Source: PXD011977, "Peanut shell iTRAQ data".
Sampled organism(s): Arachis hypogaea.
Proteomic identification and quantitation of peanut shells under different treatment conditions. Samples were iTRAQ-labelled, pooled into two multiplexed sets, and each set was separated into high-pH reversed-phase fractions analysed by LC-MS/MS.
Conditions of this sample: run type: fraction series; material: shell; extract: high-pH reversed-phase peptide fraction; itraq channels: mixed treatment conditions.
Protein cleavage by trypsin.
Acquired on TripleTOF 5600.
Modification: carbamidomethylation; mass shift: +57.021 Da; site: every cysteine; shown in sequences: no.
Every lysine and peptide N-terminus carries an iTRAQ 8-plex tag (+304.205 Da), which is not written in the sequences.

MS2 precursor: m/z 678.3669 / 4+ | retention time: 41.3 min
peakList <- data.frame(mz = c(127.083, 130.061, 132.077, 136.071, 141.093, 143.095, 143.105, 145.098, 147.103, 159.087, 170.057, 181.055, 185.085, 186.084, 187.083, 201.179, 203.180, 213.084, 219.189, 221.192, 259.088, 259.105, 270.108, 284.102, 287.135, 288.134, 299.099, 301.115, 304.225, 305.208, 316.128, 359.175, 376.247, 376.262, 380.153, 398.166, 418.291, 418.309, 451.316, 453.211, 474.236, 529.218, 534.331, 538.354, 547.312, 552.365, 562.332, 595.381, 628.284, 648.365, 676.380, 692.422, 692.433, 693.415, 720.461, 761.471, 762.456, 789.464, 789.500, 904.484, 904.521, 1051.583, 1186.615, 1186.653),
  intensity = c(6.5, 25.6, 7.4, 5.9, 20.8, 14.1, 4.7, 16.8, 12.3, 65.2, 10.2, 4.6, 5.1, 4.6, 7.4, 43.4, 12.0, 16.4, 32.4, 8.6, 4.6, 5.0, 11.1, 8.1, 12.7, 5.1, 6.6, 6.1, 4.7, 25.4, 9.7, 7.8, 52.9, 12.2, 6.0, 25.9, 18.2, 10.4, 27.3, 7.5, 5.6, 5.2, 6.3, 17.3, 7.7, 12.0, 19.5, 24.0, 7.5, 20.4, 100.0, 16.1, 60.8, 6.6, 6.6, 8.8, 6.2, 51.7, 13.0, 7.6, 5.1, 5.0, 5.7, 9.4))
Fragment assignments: PDG internal at 270.108, DGQ internal at 301.115, QMV internal at 359.175, b1 at 376.247, PDGQ internal at 398.166, y1 at 451.316, a2 at 534.331, y2 at 538.354, b2 at 562.332, y3 at 595.381, a3 at 648.365, b3 at 676.380, y4 at 692.422, b4 at 789.464, b8 at 1186.615
Peptide call: AWNLPDGQMVWESSLPGSK (99%)
Mass error: +12.5 ppm | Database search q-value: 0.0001 | Neutral mass: 2709.438 Da